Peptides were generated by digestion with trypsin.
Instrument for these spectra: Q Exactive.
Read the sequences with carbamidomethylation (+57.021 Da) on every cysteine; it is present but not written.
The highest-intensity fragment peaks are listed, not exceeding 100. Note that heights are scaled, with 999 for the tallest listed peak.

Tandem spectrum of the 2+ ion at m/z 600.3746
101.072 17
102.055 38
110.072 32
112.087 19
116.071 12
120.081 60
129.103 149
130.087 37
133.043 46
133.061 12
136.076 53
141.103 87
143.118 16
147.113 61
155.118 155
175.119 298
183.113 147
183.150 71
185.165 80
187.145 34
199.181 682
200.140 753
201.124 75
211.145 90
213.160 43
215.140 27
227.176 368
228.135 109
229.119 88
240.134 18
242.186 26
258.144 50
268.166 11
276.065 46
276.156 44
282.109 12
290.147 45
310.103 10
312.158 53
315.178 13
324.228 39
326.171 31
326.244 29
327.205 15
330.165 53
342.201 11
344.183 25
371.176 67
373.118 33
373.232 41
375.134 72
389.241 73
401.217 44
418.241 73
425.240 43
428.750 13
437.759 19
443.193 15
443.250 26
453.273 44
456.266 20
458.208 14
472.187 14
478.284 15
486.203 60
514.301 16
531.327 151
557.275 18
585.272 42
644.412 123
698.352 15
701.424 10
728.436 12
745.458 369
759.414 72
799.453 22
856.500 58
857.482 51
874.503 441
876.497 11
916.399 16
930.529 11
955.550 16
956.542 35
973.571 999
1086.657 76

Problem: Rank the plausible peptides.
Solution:
1) IIVETLLKDR (confidence 99%)

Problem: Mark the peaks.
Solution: 102.055: Imm-E | 112.087: Imm-R-NH3 | 175.119: y1 | 185.165: int(IV-CO) | 187.145: int(TL-CO) | 199.181: a2 | 201.124: int(VE-CO) | 213.160: int(IV) | 215.140: int(TL) | 227.176: b2 | 229.119: int(VE) | 242.186: int(LK) | 290.147: y2 | 312.158: int(VET-H2O) | 326.171: int(ETL-H2O) | 326.244: b3 | 330.165: int(VET) | 342.201: int(IVE) | 344.183: int(ETL) | 373.232: y6^2 | 401.217: y3-NH3 | 418.241: y3 | 428.750: y7-H2O^2 | 437.759: y7^2 | 443.250: int(IVET) | 478.284: y8-H2O^2 | 514.301: y4-NH3 | 531.327: y4 | 644.412: y5 | 728.436: y6-NH3 | 745.458: y6 | 857.482: y7-NH3 | 874.503: y7 | 956.542: y8-NH3 | 973.571: y8 | 1086.657: y9